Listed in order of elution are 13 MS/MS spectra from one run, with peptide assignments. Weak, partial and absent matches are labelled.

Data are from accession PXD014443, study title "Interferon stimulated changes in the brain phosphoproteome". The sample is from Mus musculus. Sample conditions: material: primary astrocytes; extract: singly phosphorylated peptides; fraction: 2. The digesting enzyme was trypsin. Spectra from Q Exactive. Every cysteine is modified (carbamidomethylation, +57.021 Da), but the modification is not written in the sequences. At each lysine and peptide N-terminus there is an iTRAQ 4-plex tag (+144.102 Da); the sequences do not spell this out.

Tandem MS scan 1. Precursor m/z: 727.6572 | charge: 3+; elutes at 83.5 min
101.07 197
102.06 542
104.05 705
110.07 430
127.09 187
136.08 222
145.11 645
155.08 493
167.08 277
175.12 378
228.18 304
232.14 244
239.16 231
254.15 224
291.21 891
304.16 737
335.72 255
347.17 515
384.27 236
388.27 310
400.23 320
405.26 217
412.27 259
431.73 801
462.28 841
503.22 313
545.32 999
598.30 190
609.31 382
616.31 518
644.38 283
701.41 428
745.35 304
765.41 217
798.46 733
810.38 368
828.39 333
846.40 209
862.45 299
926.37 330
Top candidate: SDSS[+79.9663]LETMENPGVM[+15.9949]GNK at M+1
How sure: 0.75
Lower-ranked matches: SDS[+79.9663]SLETMENPGVM[+15.9949]GNK at M+1 - 0.20
Localization is not certain.
Peak assignments (best match):
m/z 291.21: y1+
m/z 405.26: y2+
m/z 462.28: y3+
m/z 609.31: y4+
m/z 765.41: y6+
m/z 862.45: y7+
m/z 431.73: y7++
m/z 232.14: b1+
m/z 347.17: b2+
m/z 545.32: y4-CH4SO+
m/z 644.38: y5-CH4SO+
m/z 701.41: y6-CH4SO+
m/z 798.46: y7-CH4SO+
m/z 503.22: b4-H3PO4+
m/z 616.31: b5-H3PO4+
m/z 745.35: b6-H3PO4+
m/z 846.40: b7-H3PO4+
m/z 926.37: b7-H2O+
m/z 127.09: int(PG-CO)
m/z 155.08: int(PG)
m/z 254.15: int(PGV)
m/z 102.06: E immonium
m/z 104.05: M immonium
m/z 145.11: whole tag

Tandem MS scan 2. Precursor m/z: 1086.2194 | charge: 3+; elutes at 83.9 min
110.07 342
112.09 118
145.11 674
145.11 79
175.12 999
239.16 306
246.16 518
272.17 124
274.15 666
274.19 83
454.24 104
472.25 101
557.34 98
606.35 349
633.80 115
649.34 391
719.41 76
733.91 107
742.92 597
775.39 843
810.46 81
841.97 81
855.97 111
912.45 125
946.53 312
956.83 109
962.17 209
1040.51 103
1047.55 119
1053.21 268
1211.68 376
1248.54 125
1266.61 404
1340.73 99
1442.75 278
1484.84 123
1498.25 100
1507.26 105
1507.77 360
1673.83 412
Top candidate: EPTIKEVQRDPQLS[+79.9663]PEQHPSSLSER at M+1
How sure: 0.90
Formula: C130[13C]6H224N39[15N]2O49P; Calculated mass: 3254.6176 Da; Bond coverage: 8 of 24; Residues the ladder does not order: P2-T3, I4-D10, P11-S14, P15-E16, P19-E24
Peak assignments:
m/z 175.12: y1+
m/z 775.39: y7+
m/z 912.45: y8+
m/z 1040.51: y9+
m/z 1266.61: y11+
m/z 633.80: y11++
m/z 274.15: b1+
m/z 472.25: b3+
m/z 1484.84: b10+
m/z 742.92: b10++
m/z 1673.83: y15-H3PO4+
m/z 1442.75: y24-H3PO4++
m/z 454.24: b3-H2O+
m/z 733.91: b10-H2O++
m/z 946.53: b14-H3PO4++
m/z 246.16: a1+
m/z 1053.21: parent-H3PO4+++
m/z 110.07: H immonium
m/z 112.09: R-NH3 immonium
m/z 145.11: whole tag

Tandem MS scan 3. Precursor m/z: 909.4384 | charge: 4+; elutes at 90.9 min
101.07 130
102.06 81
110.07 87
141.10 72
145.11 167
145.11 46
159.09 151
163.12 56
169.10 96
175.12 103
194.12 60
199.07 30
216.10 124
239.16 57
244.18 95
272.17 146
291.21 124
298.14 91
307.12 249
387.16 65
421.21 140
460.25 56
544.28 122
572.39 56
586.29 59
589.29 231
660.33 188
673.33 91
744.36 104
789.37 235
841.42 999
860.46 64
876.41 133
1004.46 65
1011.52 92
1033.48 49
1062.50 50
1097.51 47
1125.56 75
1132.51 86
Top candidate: VSEEAESQQWDTSKGDQVSQNGLPAEQGSPR at M+2
How sure: 0.85
Lower-ranked matches: VSEEAESQQWDTSKGDQVSQN[+0.9840]GLPAEQGSPR at M+1 - 0.05
A deamidated peptide is hard to tell from a heavier isotope of the unmodified one.
Formula: C145[13C]6H238N44[15N]2O58; Calculated mass: 3631.7230 Da; Bond coverage: 18 of 30; Residues the ladder does not order: S2-E3, W10-D16, V18-Q20, G22-L23, Q27-S29
Peak assignments (best match):
m/z 175.12: y1+
m/z 272.17: y2+
m/z 544.28: y5+
m/z 673.33: y6+
m/z 744.36: y7+
m/z 841.42: y8+
m/z 421.21: y8++
m/z 1011.52: y10+
m/z 1125.56: y11+
m/z 244.18: b1+
m/z 460.25: b3+
m/z 589.29: b4+
m/z 660.33: b5+
m/z 789.37: b6+
m/z 876.41: b7+
m/z 1004.46: b8+
m/z 1132.51: b9+
m/z 1033.48: b16++
m/z 1097.51: b17++
m/z 141.10: int(PA-CO)
m/z 169.10: int(PA)
m/z 216.10: int(SQ)
m/z 298.14: int(PAE)
m/z 387.16: int(SQNG)
m/z 101.07: Q immonium
m/z 102.06: E immonium
m/z 159.09: W immonium
m/z 145.11: whole tag

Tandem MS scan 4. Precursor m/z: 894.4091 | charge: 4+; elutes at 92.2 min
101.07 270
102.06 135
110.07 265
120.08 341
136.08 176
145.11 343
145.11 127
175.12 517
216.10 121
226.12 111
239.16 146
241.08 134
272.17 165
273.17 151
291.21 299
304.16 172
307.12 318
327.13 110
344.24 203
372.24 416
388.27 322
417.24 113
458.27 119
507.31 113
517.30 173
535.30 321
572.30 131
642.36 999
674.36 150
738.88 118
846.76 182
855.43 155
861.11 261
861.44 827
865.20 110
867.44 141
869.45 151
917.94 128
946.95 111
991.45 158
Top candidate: AGVYPEKDQAENEDGAQEN[+0.9840]TFSM[+15.9949]DPQLER at M+1
How sure: 0.35
Lower-ranked matches: AGVYPEKDQAENEDGAQENTFSM[+15.9949]DPQLER at M+2 - 0.30; AGVYPEKDQAEN[+0.9840]EDGAQENTFSM[+15.9949]DPQLER at M+1 - 0.15; AGVYPEKDQAENEDGAQ[+0.9840]ENTFSM[+15.9949]DPQLER at M+1 - 0.10
A deamidated peptide is hard to tell from a heavier isotope of the unmodified one.
Peak assignments (best match):
m/z 175.12: y1+
m/z 304.16: y2+
m/z 417.24: y3+
m/z 642.36: y5+
m/z 991.45: y8+
m/z 273.17: b2+
m/z 372.24: b3+
m/z 535.30: b4+
m/z 517.30: b7++
m/z 674.36: b10++
m/z 738.88: b11++
m/z 917.94: b14++
m/z 344.24: a3+
m/z 507.31: a4+
m/z 226.12: int(PQ)
m/z 101.07: Q immonium
m/z 102.06: E immonium
m/z 120.08: F immonium
m/z 136.08: Y immonium
m/z 145.11: whole tag

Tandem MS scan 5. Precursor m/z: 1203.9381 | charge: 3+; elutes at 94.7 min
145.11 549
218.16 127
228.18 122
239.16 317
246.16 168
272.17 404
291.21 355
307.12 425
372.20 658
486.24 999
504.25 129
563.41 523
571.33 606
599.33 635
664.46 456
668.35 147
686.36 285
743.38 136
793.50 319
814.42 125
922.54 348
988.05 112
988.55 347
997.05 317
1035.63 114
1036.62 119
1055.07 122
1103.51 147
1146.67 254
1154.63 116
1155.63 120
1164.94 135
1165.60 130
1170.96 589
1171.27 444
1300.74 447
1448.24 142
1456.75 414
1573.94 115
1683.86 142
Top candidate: TGS[+79.9663]NISGASSDVSLDEQYKHQLEETKK at M+2
How sure: 0.95
Formula: C139[13C]12H248N39[15N]4O56P; Calculated mass: 3606.7902 Da; Bond coverage: 10 of 26; Residues the ladder does not order: G2-V12, S13-D15, E16-K19, H20-Q21
Peak assignments:
m/z 291.21: y1+
m/z 563.41: y2+
m/z 664.46: y3+
m/z 793.50: y4+
m/z 922.54: y5+
m/z 1035.63: y6+
m/z 1300.74: y8+
m/z 997.05: y12++
m/z 1154.63: y15++
m/z 246.16: b1+
m/z 1146.67: y7-NH3+
m/z 988.05: y12-H2O++
m/z 988.55: y12-NH3++
m/z 372.20: b3-H3PO4+
m/z 486.24: b4-H3PO4+
m/z 599.33: b5-H3PO4+
m/z 686.36: b6-H3PO4+
m/z 743.38: b7-H3PO4+
m/z 814.42: b8-H3PO4+
m/z 1103.51: b11-H3PO4+
m/z 218.16: a1+
m/z 145.11: whole tag

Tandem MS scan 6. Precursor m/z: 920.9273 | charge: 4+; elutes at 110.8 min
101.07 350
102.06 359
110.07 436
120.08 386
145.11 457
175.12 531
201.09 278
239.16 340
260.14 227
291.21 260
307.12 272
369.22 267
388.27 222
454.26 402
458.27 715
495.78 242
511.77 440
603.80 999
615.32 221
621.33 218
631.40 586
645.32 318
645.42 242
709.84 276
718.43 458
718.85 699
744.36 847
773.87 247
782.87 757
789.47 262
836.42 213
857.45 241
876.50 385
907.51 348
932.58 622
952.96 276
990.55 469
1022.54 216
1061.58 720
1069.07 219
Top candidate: DIKFDDS[+79.9663]DTEQIAEEGDDNLANSASPSKR at M+1
How sure: 0.75
Lower-ranked matches: DIKFDDSDT[+79.9663]EQIAEEGDDNLANSASPSKR at M+1 - 0.15
Localization is not certain.
Peak assignments (best match):
m/z 175.12: y1+
m/z 631.40: y4+
m/z 718.43: y5+
m/z 789.47: y6+
m/z 876.50: y7+
m/z 990.55: y8+
m/z 495.78: y8++
m/z 1061.58: y9+
m/z 952.96: y17++
m/z 260.14: b1+
m/z 645.42: b3+
m/z 907.51: b5+
m/z 454.26: b5++
m/z 1022.54: b6+
m/z 511.77: b6++
m/z 603.80: b8-H3PO4++
m/z 718.85: b10-H3PO4++
m/z 782.87: b11-H3PO4++
m/z 201.09: int(AE)
m/z 101.07: Q immonium
m/z 102.06: E immonium
m/z 120.08: F immonium
m/z 145.11: whole tag

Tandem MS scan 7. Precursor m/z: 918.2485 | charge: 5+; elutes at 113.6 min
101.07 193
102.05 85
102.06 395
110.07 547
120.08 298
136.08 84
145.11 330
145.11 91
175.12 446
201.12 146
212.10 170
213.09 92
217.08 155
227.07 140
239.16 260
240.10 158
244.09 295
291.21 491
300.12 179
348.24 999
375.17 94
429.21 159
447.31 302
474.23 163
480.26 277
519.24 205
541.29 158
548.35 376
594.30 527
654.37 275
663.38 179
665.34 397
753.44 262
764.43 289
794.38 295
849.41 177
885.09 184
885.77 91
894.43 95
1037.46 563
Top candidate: TYANAEQDLAS[+79.9663]EDDSVSGSGKESKPVENGMLVTDTVGK at M+2
How sure: 0.15
Lower-ranked matches: TYANAEQDLASEDDS[+79.9663]VSGSGKESKPVENGMLVTDTVGK at M+2 - 0.15; TYANAEQDLASEDDSVSGSGKES[+79.9663]KPVENGMLVTDTVGK at M+2 - 0.15; TYANAEQDLASEDDSVS[+79.9663]GSGKESKPVENGMLVTDTVGK at M+2 - 0.15; anything else - 0.40
Localization is not certain.
Peak assignments (best match):
m/z 291.21: y1+
m/z 348.24: y2+
m/z 447.31: y3+
m/z 548.35: y4+
m/z 663.38: y5+
m/z 764.43: y6+
m/z 480.26: b3+
m/z 594.30: b4+
m/z 665.34: b5+
m/z 794.38: b6+
m/z 1037.46: b8+
m/z 201.12: int(VT)
m/z 217.08: int(ES)
m/z 244.09: int(QD)
m/z 101.07: Q immonium
m/z 102.06: E immonium
m/z 136.08: Y immonium
m/z 145.11: whole tag

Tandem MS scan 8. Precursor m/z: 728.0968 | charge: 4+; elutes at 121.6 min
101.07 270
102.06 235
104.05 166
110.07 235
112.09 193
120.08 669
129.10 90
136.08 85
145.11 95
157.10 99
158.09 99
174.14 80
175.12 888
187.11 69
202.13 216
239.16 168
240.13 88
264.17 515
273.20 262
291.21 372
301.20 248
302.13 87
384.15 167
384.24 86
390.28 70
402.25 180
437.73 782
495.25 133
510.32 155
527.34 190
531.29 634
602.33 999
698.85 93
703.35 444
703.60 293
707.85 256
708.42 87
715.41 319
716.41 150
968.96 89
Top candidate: GVTEAIQNFSFRS[+79.9663]QEDMSEPVRR at M+2
How sure: 0.40
Lower-ranked matches: GVTEAIQNFS[+79.9663]FRSQEDMSEPVRR at M+2 - 0.35; GVTEAIQN[+0.9840]FS[+79.9663]FRSQEDMSEPVRR at M+1 - 0.05; anything else - 0.20
Peak assignments (best match):
m/z 175.12: y1+
m/z 527.34: y4+
m/z 264.17: y4++
m/z 437.73: y7++
m/z 495.25: y8++
m/z 202.13: b1+
m/z 301.20: b2+
m/z 402.25: b3+
m/z 531.29: b4+
m/z 602.33: b5+
m/z 715.41: b6+
m/z 158.09: y1-NH3+
m/z 510.32: y4-NH3+
m/z 384.24: b3-H2O+
m/z 174.14: a1+
m/z 273.20: a2+
m/z 302.13: int(TEA)
m/z 101.07: Q immonium
m/z 102.06: E immonium
m/z 104.05: M immonium
m/z 112.09: R-NH3 immonium
m/z 120.08: F immonium
m/z 145.11: whole tag

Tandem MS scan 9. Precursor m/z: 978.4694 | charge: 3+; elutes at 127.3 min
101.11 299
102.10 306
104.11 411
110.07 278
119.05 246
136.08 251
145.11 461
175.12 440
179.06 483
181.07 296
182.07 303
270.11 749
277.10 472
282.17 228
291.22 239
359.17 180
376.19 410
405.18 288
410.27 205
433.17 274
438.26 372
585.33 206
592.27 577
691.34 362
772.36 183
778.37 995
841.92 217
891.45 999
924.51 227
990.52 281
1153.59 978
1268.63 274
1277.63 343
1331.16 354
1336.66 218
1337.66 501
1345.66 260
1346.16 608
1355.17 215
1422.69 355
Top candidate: HGVFLVRDSSTS[+79.9663]PGDYVLSVSENSR at M+1
How sure: 0.70
Lower-ranked matches: HGVFLVRDS[+79.9663]STSPGDYVLSVSENSR at M+1 - 0.10; HGVFLVRDSS[+79.9663]TSPGDYVLSVSENSR at M+1 - 0.10; HGVFLVRDSST[+79.9663]SPGDYVLSVSENSR at M+1 - 0.05
Localization is not certain.
Peak assignments (best match):
m/z 175.12: y1+
m/z 376.19: y3+
m/z 592.27: y5+
m/z 691.34: y6+
m/z 778.37: y7+
m/z 891.45: y8+
m/z 990.52: y9+
m/z 1153.59: y10+
m/z 1422.69: y13+
m/z 282.17: b1+
m/z 438.26: b3+
m/z 585.33: b4+
m/z 359.17: y3-NH3+
m/z 410.27: a3+
m/z 270.11: int(PGD)
m/z 433.17: int(PGDY)
m/z 110.07: H immonium
m/z 136.08: Y immonium
m/z 145.11: whole tag

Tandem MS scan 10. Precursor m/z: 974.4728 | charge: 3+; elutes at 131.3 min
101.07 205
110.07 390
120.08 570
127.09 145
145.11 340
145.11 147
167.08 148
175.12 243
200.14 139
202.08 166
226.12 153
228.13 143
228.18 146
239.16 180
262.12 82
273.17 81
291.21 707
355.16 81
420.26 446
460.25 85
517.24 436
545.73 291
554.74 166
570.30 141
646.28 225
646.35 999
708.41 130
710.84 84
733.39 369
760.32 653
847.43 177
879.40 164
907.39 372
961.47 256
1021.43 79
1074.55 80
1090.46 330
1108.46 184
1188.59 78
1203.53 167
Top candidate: QEDENFNSLLQN[+0.9840]GVNLNNSPEEK
How sure: 0.70
Lower-ranked matches: QEDENFNSLLQNGVNLNNSPEEK at M+1 - 0.10; anything else - 0.20
A deamidated peptide is hard to tell from a heavier isotope of the unmodified one.
Peak assignments (best match):
m/z 291.21: y1+
m/z 420.26: y2+
m/z 646.35: y4+
m/z 733.39: y5+
m/z 847.43: y6+
m/z 961.47: y7+
m/z 1074.55: y8+
m/z 1188.59: y9+
m/z 273.17: b1+
m/z 517.24: b3+
m/z 646.28: b4+
m/z 760.32: b5+
m/z 907.39: b6+
m/z 1021.43: b7+
m/z 1108.46: b8+
m/z 1090.46: b8-H2O+
m/z 1203.53: b9-H2O+
m/z 879.40: a6+
m/z 200.14: int(NL-CO)
m/z 202.08: int(NS)
m/z 228.13: int(NL)
m/z 262.12: int(NF)
m/z 101.07: Q immonium
m/z 120.08: F immonium
m/z 145.11: whole tag

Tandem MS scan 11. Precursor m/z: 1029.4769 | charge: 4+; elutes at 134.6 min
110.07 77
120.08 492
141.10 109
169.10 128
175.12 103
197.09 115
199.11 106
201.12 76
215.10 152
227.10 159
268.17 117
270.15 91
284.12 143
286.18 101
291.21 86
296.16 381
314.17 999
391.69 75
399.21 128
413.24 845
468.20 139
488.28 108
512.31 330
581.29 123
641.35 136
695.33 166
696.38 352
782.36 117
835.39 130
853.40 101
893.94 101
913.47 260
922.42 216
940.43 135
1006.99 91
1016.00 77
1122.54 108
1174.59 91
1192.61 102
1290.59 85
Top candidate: YCINSASLSFTPADSSEAEGSGIKESGS[+79.9663]PAAADRAEL at M+1
How sure: 0.25
Lower-ranked matches: YCINSASLSFT[+79.9663]PADSSEAEGSGIKESGSPAAADRAEL at M+1 - 0.10; YCINSASLS[+79.9663]FTPADSSEAEGSGIKESGSPAAADRAEL at M+1 - 0.05; anything else - 0.60
Localization is not certain.
Peak assignments (best match):
m/z 488.28: y4+
m/z 913.47: y9+
m/z 468.20: b2+
m/z 581.29: b3+
m/z 695.33: b4+
m/z 782.36: b5+
m/z 853.40: b6+
m/z 940.43: b7+
m/z 314.17: y3-H2O+
m/z 835.39: b6-H2O+
m/z 922.42: b7-H2O+
m/z 1122.54: b9-H2O+
m/z 141.10: int(PA-CO)
m/z 169.10: int(PA)
m/z 199.11: int(TP)
m/z 201.12: int(SL)
m/z 270.15: int(TPA)
m/z 284.12: int(PAD)
m/z 120.08: F immonium

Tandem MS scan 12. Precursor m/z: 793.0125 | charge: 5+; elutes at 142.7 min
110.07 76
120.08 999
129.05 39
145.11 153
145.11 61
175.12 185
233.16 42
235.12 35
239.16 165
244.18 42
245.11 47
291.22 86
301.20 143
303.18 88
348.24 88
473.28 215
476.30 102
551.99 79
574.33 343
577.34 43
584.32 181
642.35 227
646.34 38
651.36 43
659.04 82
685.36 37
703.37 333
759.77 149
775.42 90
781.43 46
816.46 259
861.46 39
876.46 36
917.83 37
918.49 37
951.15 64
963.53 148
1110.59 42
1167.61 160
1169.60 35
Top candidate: VMLTNIQNRS[+79.9663]PKPGPAPHDQELGFFLETGLQR at M+2
How sure: 0.65
Lower-ranked matches: VMLT[+79.9663]NIQNRSPKPGPAPHDQELGFFLETGLQR at M+2 - 0.15; anything else - 0.20
Localization is not certain.
Peak assignments (best match):
m/z 175.12: y1+
m/z 303.18: y2+
m/z 473.28: y4+
m/z 574.33: y5+
m/z 703.37: y6+
m/z 816.46: y7+
m/z 963.53: y8+
m/z 1110.59: y9+
m/z 1167.61: y10+
m/z 584.32: y10++
m/z 244.18: b1+
m/z 685.36: y6-H2O+
m/z 642.35: b10-H3PO4++
m/z 235.12: int(PH)
m/z 110.07: H immonium
m/z 120.08: F immonium
m/z 145.11: whole tag

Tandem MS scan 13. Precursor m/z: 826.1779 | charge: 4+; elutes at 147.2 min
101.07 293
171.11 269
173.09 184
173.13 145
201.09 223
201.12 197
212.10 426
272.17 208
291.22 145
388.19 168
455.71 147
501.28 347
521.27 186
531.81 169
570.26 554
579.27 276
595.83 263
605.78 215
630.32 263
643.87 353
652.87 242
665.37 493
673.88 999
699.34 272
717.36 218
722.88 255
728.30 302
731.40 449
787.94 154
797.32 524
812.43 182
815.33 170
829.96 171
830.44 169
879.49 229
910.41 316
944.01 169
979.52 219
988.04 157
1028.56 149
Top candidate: S[+79.9663]SSLESLQTAVAEVTLN[+0.9840]GNIPFHRPRPR
How sure: 0.90
Formula: C137[13C]3H230N42[15N]O47P; Calculated mass: 3300.6738 Da; Bond coverage: 8 of 27; Residues the ladder does not order: S1-E5, L7-V11, A12-T15, G18-I20, P21-R26, P27-R28
Peak assignments:
m/z 272.17: y2+
m/z 531.81: y8++
m/z 673.88: y11++
m/z 731.40: y12++
m/z 787.94: y13++
m/z 988.04: y17++
m/z 728.30: b5+
m/z 815.33: b6+
m/z 665.37: y11-NH3++
m/z 722.88: y12-NH3++
m/z 829.96: y14-NH3++
m/z 879.49: y15-NH3++
m/z 944.01: y16-NH3++
m/z 979.52: y17-NH3++
m/z 1028.56: y18-H2O++
m/z 388.19: b3-H3PO4+
m/z 501.28: b4-H3PO4+
m/z 630.32: b5-H3PO4+
m/z 717.36: b6-H3PO4+
m/z 797.32: b6-H2O+
m/z 830.44: b7-H3PO4+
m/z 910.41: b7-H2O+
m/z 171.11: int(AV)
m/z 173.09: int(TA)
m/z 173.13: int(SL-CO)
m/z 201.09: int(AE)
m/z 201.12: int(SL)
m/z 101.07: Q immonium